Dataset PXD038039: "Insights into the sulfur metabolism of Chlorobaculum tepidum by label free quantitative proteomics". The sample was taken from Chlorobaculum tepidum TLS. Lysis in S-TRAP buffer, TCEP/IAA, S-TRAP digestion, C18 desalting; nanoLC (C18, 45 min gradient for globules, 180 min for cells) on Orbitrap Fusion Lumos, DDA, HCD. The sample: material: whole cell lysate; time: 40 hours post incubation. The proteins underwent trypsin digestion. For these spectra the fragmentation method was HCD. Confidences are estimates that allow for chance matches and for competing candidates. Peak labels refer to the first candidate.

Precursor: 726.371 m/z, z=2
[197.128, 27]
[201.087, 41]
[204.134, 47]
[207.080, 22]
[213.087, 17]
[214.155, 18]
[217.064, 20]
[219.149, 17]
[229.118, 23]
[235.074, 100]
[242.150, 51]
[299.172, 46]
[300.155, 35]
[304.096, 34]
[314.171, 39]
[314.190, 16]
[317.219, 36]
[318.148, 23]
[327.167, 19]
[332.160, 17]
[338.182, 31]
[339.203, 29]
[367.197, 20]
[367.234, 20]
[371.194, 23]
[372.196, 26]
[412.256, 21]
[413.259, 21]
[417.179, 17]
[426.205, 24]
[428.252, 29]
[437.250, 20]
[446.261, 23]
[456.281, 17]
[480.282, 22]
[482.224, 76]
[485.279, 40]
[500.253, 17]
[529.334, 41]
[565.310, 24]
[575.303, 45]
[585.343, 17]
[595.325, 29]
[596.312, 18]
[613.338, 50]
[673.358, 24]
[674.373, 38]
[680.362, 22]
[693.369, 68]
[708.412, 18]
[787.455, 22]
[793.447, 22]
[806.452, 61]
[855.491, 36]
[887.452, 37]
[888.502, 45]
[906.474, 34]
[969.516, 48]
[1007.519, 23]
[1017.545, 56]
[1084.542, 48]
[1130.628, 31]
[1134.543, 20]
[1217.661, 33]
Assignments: 204.13 (y(2)+); 207.08 (a(2)+); 217.06 (b(2)-H2O+); 235.07 (b(2)+); 300.16 (EIG internal); 304.10 (b(3)-H2O+); 317.22 (y(3)+); 371.19 (b(4)-CH4SO+); 417.18 (b(4)-H2O+); 428.25 (y(4)-H2O+); 446.26 (y(4)+); 575.30 (y(5)+); 674.37 (y(6)+); 787.46 (y(7)+); 888.50 (y(8)+); 1017.55 (y(9)+); 1130.63 (y(10)+); 1217.66 (y(11)+)
Candidate peptides: {"M(+15.99)SSIETLVEEIGK": 0.99}
Formula: C61H106N14O24S
Calculated mass: 1450.7225 Da
Explained intensity: 32%
Bond coverage: 10 of 12
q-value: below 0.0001
Protein match: Large ribosomal subunit protein bL12 (rplL, Q8KG16)
Residues: 1-13
Protein's organism: Chlorobaculum tepidum
Likely also present: M(+15.99)AVIELVDYAEAPSAAPVVSK, charge 3, m/z 726.05; its peaks: 318.15 (b(3)+); 529.33 (y(5)+); 673.36 (b(6)+); 855.49 (y(9)+); 887.45 (b(8)+)